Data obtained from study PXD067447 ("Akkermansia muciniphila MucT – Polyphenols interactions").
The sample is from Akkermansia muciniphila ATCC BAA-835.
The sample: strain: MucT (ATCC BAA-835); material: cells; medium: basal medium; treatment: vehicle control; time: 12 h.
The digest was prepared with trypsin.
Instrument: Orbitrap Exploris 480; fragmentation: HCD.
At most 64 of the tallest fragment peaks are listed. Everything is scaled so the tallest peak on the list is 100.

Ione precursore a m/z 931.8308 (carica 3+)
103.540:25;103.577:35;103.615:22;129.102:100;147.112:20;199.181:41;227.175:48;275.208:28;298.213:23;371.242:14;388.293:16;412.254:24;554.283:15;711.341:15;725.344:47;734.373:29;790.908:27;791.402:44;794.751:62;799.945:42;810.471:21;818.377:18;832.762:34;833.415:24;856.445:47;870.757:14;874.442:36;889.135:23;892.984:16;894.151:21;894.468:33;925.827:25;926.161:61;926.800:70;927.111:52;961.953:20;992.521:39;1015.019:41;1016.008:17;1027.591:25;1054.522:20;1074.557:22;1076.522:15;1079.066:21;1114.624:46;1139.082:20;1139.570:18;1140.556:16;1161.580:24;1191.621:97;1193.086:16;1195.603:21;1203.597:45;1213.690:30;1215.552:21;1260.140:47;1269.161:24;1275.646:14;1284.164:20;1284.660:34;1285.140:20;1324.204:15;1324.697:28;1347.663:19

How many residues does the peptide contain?
Residue count: 24.

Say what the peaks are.
y1-H2O at 129.102, y1 at 147.112, a2 at 199.181, b2 at 227.175, y2 at 275.208, b3 at 298.213, y3 at 388.293, b4 at 412.254, y13++ at 799.945, y21+++ at 832.762, y22+++ at 856.445, y15++ at 892.984, parent-H2O+++ at 925.827, parent-NH3+++ at 926.161, b9-NH3 at 992.521, y17++ at 1015.019, b19++ at 1074.557, y18++ at 1079.066, b20++ at 1139.082, y20++ at 1191.621, b11 at 1195.603, b21++ at 1203.597, b22++ at 1260.140, y22-NH3++ at 1275.646, y22++ at 1284.164, y22++ iso1 at 1284.660, b23++ at 1324.204, b23++ iso1 at 1324.697

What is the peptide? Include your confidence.
ILANPQKDEADIAQQRENIEELKK
Assignment confidence: 99%
Apparently also in the isolation window: KKPVEEVPETDGSAIVSGTEAAVKPVR, charge 3, m/z 931.83; its peaks: y3 at 371.242, b7 at 810.471, y10 at 1027.591, y11 at 1114.624, y12 at 1213.690